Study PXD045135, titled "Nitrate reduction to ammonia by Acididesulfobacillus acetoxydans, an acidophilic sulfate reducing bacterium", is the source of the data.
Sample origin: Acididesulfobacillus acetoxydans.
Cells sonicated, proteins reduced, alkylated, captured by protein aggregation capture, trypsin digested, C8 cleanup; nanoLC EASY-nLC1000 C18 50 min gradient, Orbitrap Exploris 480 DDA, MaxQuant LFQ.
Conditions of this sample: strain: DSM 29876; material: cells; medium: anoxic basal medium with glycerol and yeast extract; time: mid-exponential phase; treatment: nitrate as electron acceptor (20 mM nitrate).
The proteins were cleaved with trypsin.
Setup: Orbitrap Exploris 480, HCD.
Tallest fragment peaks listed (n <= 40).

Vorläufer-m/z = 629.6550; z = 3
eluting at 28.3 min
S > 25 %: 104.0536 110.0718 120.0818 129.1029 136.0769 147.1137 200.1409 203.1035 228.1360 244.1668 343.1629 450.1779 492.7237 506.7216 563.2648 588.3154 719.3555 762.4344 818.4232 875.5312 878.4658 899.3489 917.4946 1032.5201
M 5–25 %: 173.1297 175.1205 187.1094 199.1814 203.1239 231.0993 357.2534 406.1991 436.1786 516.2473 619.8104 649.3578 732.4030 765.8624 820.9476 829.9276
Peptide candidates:
1) MDGTHYGHLLLYELPK (0.99)
Chemical formula: C87H131N21O24S
Precursor error: +1.9 ppm
Backbone bonds with an ion: 9 of 15
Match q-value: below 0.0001
Protein match: UPF0182 protein DEACI_2539 (DEACI_2539, A0A8S0W8K1)
Location: 743-758
Protein's organism: Acididesulfobacillus acetoxydans
Observed mass: 1885.943 Da
Residues the ladder does not order: G3-H8, Y12-E13
What each peak is: 104.0536 is immonium M; 110.0718 is immonium H; 129.1029 is y1-H2O; 136.0769 is immonium Y; 147.1137 is y1; 244.1668 is y2; 357.2534 is y3; 406.1991 is int(LYE); 450.1779 is b8^2+; 506.7216 is b9^2+; 563.2648 is b10^2+; 619.8104 is b11^2+; 649.3578 is y5; 762.4344 is y6; 765.8624 is b13^2+; 820.9476 is y14^2+; 875.5312 is y7; 878.4658 is y15^2+; 899.3489 is b8